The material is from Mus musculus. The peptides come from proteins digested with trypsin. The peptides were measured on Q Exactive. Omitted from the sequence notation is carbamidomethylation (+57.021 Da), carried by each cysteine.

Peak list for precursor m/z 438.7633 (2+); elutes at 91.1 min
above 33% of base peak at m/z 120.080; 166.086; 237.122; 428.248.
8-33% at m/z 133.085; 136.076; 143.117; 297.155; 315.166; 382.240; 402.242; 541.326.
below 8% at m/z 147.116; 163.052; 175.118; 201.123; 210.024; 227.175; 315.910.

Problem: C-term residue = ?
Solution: Phenylalanine [F].

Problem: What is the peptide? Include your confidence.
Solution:
1. LGGSLIVAF (99%)

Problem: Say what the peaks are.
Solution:
* 166.086 = y1
* 237.122 = y2
* 315.166 = b4
* 428.248 = b5
* 541.326 = b6
* 297.155 = b4-H2O
* 143.117 = a2
* 201.123 = int. SL
* 227.175 = int. LI
* 120.080 = imm F